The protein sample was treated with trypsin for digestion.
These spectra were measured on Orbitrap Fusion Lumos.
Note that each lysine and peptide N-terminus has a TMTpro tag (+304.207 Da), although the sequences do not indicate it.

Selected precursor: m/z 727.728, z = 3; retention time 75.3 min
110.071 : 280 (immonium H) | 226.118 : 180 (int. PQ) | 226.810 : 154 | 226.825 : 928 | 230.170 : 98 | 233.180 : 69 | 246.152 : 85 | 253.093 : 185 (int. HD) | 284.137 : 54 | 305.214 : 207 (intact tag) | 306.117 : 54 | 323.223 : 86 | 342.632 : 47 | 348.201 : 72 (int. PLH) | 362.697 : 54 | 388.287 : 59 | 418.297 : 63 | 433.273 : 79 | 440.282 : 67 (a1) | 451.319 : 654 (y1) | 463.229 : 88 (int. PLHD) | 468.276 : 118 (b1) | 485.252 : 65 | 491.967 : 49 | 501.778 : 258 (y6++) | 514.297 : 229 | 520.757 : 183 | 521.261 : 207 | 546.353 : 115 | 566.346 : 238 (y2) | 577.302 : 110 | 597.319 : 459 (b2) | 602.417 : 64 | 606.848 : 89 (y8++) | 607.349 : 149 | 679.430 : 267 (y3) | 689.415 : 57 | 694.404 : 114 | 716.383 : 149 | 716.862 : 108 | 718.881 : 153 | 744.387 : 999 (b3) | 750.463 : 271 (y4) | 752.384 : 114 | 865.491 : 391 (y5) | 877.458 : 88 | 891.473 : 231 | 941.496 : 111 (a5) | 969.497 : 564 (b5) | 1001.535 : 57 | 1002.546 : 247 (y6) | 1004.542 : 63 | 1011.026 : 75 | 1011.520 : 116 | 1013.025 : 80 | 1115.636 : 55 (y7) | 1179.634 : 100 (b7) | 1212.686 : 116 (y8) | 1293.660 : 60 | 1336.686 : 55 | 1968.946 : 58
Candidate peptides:
  YEFPQPLHDALDK 0.90
Mods: only the fixed ones
Formula: C89[13C]14H155N19[15N]4O28
Calculated monoisotopic mass: 2180.1763 Da
Intensity explained: 57%
Termini: one end was not made by the enzyme